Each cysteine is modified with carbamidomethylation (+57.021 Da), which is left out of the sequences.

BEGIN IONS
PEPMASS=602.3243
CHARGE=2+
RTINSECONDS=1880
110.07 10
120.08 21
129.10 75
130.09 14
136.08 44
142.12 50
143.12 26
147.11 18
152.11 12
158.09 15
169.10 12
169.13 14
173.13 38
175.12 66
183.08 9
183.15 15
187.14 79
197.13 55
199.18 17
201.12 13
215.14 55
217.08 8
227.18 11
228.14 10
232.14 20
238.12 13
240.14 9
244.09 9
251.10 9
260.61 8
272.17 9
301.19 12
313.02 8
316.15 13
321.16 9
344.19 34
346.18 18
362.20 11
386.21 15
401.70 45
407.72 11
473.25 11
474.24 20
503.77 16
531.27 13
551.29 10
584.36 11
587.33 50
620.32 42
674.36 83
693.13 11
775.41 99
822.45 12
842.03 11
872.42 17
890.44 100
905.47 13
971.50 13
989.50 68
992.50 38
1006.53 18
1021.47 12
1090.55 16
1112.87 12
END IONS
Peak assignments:
y1	175.12
y2	232.14
y3	346.18
y4	474.24
y5	587.33
y6	674.36
y7	775.41
y8	890.44
y9	989.50
y10	1090.55
b2	215.14
y1-NH3	158.09
y8-H2O	872.42
y9-H2O	971.50
b2-H2O	197.13
a2	187.14
TV-CO internal	173.13
TV internal	201.12
DT internal	217.08
TVD internal	316.15
Shortlist:
  LTVDTSLQNGR [high]
Explained intensity: 52%; Bond coverage: 10 of 10; Protein: Eukaryotic translation initiation factor 3 subunit F (EIF3F, O00303); Position in protein: 200-210; Order taken from the database: none

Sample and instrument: This one is from Homo sapiens. Fragmented using HCD.